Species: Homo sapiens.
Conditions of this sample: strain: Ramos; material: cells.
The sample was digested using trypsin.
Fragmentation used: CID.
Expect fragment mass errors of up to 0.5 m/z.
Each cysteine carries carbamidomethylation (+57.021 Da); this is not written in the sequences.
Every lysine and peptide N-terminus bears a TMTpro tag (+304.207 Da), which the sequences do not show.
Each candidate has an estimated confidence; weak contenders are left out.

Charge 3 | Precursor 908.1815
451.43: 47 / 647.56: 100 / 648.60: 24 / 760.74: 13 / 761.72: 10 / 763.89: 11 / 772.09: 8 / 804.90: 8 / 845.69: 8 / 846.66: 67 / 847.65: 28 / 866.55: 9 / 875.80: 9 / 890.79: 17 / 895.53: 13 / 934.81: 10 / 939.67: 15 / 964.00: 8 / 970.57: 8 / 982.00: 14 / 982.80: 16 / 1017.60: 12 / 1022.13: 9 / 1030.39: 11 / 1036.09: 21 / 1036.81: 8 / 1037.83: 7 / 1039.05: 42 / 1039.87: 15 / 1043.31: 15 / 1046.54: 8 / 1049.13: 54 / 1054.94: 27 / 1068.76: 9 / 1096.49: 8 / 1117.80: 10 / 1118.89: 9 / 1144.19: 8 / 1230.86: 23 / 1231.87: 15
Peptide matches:
- ASVQGVPLESSNNDIFLPVK - good, 90%
Theoretical neutral mass: 2721.5198 Da
Bonds covered: 5 of 19
From protein: Mis18-binding protein 1 (MIS18BP1, Q6P0N0)
Location: 182-201
Taxon: Homo sapiens
Observed mass: 2721.523 Da
Order not fixed by the main ion series: A1-V6, L8-F16, P18-V19
Marked peaks:
647.56  y3
846.66  b6
451.43  y1
847.65  b6 iso1
648.60  y3 iso1
890.79  y13 2+
982.00  b16 2+
760.74  y4
1117.80  y7-H2O
1118.89  y7-H2O iso1